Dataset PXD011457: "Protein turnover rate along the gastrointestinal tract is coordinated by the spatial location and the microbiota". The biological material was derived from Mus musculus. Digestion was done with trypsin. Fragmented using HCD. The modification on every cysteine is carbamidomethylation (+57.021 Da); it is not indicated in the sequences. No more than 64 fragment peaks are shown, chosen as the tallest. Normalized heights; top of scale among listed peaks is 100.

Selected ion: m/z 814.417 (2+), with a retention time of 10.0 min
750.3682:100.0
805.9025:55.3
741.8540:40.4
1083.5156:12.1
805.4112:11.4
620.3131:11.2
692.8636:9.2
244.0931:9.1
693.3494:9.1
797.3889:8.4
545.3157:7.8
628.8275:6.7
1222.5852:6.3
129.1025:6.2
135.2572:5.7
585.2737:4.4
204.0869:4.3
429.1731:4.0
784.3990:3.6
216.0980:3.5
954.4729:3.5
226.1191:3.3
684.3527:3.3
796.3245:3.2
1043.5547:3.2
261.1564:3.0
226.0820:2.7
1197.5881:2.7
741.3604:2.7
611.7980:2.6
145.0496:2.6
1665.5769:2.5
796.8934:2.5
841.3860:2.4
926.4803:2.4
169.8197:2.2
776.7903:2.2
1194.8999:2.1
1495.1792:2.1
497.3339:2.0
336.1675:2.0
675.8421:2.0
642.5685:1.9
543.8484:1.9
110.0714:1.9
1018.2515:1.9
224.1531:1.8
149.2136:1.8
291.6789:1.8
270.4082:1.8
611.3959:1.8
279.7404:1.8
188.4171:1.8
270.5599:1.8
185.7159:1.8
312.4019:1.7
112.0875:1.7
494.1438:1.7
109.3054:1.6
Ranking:
1. NENARQQLERQNK, probability 0.99
Mods: none; Chemical formula: C64H110N26O24; Theoretical neutral mass: 1626.8186 Da; Matched intensity: 38%; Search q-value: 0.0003; Species: Mus musculus; Order taken from the database: N1-E2, N3-A4
Interpreted peaks: 805.9025 = prec-NH3^2, 1083.5156 = b9, 805.4112 = prec-H2O^2, 620.3131 = b10^2, 244.0931 = b2, 545.3157 = y4, 1222.5852 = b10-NH3, 129.1025 = y1-H2O, 585.2737 = b5, 429.1731 = b4, 216.0980 = a2, 954.4729 = b8, 1043.5547 = y8, 261.1564 = y2, 226.0820 = b2-H2O, 741.3604 = b12^2, 611.7980 = b10-NH3^2, 841.3860 = b7, 926.4803 = a8, 112.0875 = immonium R-NH3